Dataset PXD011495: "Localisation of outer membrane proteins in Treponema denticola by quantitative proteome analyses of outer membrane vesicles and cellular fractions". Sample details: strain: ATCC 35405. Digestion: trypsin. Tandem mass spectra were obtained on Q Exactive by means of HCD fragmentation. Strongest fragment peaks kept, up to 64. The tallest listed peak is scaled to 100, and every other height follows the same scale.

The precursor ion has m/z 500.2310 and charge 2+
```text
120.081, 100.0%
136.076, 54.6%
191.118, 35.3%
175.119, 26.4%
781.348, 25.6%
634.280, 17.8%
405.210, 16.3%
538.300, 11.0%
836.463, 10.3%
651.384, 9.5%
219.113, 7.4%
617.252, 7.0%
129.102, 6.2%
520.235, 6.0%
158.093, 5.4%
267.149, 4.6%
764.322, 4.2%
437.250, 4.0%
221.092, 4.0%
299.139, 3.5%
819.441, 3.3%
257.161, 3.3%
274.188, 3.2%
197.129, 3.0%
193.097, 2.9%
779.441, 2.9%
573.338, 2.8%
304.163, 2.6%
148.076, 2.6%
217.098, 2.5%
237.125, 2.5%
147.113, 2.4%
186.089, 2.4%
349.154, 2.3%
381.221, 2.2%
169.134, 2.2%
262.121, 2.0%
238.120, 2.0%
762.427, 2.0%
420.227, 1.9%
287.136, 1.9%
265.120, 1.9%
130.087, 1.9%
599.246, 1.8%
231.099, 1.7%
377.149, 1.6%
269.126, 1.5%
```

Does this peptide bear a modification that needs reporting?
None.

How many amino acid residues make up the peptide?
Peptide length = 8 residues.

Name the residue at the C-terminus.
Residue: arginine (R).

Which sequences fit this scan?
AFFNDTER - 0.99

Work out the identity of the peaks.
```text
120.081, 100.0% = imm(F)
136.076, 54.6% = none
191.118, 35.3% = a2
175.119, 26.4% = y1
781.348, 25.6% = y6
634.280, 17.8% = y5
405.210, 16.3% = y3
538.300, 11.0% = none
836.463, 10.3% = none
651.384, 9.5% = none
219.113, 7.4% = b2
617.252, 7.0% = y5-NH3
129.102, 6.2% = none
520.235, 6.0% = y4
158.093, 5.4% = y1-NH3
267.149, 4.6% = none
764.322, 4.2% = y6-NH3
437.250, 4.0% = none
221.092, 4.0% = none
299.139, 3.5% = none
819.441, 3.3% = none
257.161, 3.3% = none
274.188, 3.2% = none
197.129, 3.0% = none
193.097, 2.9% = none
779.441, 2.9% = none
573.338, 2.8% = none
304.163, 2.6% = y2
148.076, 2.6% = none
217.098, 2.5% = none
237.125, 2.5% = none
147.113, 2.4% = none
186.089, 2.4% = none
349.154, 2.3% = none
381.221, 2.2% = none
169.134, 2.2% = none
262.121, 2.0% = int. FN
238.120, 2.0% = none
762.427, 2.0% = none
420.227, 1.9% = none
287.136, 1.9% = y2-NH3
265.120, 1.9% = none
130.087, 1.9% = none
599.246, 1.8% = none
231.099, 1.7% = int. TE
377.149, 1.6% = int. FND
269.126, 1.5% = none
```
Apparently also in the isolation window: YGQLTYVR, 2+, precursor 500.27. Ions: b2 221.092 | y2 274.188 | b3 349.154 | y3 437.250 | y4 538.300 | y5 651.384 | y6 779.441 | y7 836.463